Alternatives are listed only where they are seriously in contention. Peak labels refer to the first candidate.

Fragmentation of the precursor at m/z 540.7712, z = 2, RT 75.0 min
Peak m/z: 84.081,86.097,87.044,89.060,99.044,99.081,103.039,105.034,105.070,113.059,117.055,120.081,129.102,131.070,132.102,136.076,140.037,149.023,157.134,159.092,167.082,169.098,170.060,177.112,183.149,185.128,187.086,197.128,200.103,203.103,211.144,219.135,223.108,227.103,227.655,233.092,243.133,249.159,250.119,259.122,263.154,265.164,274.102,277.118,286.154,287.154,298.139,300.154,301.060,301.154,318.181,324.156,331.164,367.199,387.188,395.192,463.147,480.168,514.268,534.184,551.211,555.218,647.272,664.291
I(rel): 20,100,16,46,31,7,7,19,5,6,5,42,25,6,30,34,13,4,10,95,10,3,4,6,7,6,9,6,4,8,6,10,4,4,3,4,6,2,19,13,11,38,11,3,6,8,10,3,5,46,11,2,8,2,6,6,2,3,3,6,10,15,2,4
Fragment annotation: 132.10 is y1 | 318.18 is y2 | 480.17 is b4 | 551.21 is b5 | 664.29 is b6 | 463.15 is b4-NH3 | 534.18 is b5-NH3 | 647.27 is b6-NH3 | 250.12 is a2 | 274.10 is int. SDA | 300.15 is int. DAI | 387.19 is int. SDAI | 86.10 is L/I immonium | 136.08 is Y immonium | 159.09 is W immonium
Proposed sequence: NYSDAIVWL (fairly high, 95%)
PTMs: none
Chemical formula: C51H73N11O15
Precursor error: -0.8 ppm
Matched intensity: 38%
Backbone bonds with an ion: 5 of 8
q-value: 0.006
Protein: Asparagine--tRNA ligase, cytoplasmic (NARS1, O43776)
Protein positions: 392-400
Neutral mass: 1079.528 Da

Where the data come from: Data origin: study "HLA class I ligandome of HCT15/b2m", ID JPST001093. Taxon: Homo sapiens. Enzyme: none (no digestion step). Instrument used: Q Exactive.